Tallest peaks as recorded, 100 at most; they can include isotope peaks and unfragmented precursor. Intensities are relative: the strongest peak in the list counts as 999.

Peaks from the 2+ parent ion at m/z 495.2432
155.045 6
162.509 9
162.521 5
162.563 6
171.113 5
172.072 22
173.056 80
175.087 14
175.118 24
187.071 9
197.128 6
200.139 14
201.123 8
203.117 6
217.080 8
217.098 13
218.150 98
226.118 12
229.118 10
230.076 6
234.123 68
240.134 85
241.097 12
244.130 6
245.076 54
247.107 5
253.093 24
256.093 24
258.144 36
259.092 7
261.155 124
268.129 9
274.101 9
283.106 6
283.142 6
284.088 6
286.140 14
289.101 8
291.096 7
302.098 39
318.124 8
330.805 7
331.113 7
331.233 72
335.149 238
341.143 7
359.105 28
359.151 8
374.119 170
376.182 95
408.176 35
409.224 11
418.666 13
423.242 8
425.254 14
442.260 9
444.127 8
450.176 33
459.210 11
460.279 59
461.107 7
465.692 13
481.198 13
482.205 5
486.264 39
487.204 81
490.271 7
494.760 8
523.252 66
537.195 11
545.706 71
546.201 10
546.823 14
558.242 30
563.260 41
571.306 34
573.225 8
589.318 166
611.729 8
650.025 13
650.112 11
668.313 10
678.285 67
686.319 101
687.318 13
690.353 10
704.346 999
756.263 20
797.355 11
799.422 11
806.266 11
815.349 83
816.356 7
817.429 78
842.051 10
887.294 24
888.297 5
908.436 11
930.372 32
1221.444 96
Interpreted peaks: [(218.150, "y2 +AK"), (331.233, "y3 +I"), (460.279, "y4 +E"), (589.318, "y5 +E"), (704.346, "y6 +D"), (817.429, "y7 +I"), (173.056, "b2 +DG"), (286.140, "b3 +I"), (200.139, "y2-H2O"), (201.123, "y2-NH3"), (571.306, "y5-H2O"), (799.422, "y7-H2O"), (155.045, "b2-H2O"), (268.129, "b3-H2O"), (258.144, "a3"), (171.113, "internal GI"), (217.080, "internal DE-CO"), (229.118, "internal ID"), (245.076, "internal DE"), (259.092, "internal EE"), (374.119, "internal DEE"), (487.204, "internal IDEE")]
Call: DGIDEEIAK (prob. 0.99)
Modified residues: none; Molecular formula: C41H68N10O18; Matched intensity: 50%; Bonds covered: 6 of 8; Neutral mass: 988.472 Da
Further peaks fit a co-eluting peptide: NFMC(cam)DHDIDC(cam)R, charge 3, m/z 494.86; its peaks: y1 175.118, y2 335.149, y3 450.176, y4 563.260, y5 678.285, y6 815.349, y7 930.372, y9 1221.444

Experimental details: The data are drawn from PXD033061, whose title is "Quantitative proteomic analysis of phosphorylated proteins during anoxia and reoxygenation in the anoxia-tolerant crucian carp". organism=Carassius carassius. Sample conditions: material: brain; extract: phosphopeptides (TiO2 enrichment). Protease for the digest: trypsin. Note that the instrument was Q Exactive.